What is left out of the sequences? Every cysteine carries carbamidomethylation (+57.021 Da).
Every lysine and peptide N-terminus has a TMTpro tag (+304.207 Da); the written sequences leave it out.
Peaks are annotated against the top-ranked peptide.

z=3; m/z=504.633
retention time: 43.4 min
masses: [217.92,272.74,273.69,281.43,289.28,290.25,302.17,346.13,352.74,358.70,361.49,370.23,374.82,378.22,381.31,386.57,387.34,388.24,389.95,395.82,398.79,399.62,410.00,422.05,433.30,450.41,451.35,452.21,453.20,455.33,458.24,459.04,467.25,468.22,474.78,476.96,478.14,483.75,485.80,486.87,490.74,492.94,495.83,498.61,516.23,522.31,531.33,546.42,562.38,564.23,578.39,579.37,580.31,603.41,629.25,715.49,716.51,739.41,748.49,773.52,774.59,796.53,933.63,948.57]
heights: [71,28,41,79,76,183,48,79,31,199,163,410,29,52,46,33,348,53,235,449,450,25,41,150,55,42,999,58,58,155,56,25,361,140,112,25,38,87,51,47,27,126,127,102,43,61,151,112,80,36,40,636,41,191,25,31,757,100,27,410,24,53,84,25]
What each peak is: [(290.25, "y2²⁺"), (358.70, "b4²⁺"), (370.23, "y3²⁺"), (387.34, "b5²⁺"), (398.79, "y4²⁺"), (451.35, "y1"), (452.21, "y1 iso1"), (455.33, "y5²⁺"), (467.25, "b6²⁺"), (483.75, "y6²⁺"), (498.61, "prec-H2O³⁺"), (531.33, "b7²⁺"), (546.42, "b2"), (562.38, "y2-NH3"), (579.37, "y2"), (580.31, "y2 iso1"), (603.41, "b3"), (716.51, "b4"), (739.41, "y3"), (773.52, "b5"), (774.59, "b5 iso1"), (796.53, "y4"), (933.63, "b6")]
Proposed sequence: QLGLGCQK
Confidence in the match: 99%
Modified residues: only the fixed ones
Theoretical neutral mass: 1510.8787 Da
Matched intensity: 67%
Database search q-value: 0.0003
Neutral mass: 1510.877 Da
Residues the ladder does not order: Q1-L2

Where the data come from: Sample origin: Homo sapiens. Sample conditions: strain: HEK293T; material: cell lysate, soluble fraction after heating; treatment: thermal gradient 42-62 °C (PISA); fraction: 2. Peptides were generated by digestion with trypsin. These are CID spectra acquired on Orbitrap Eclipse. MS2 resolution: low (0.5 m/z tolerance).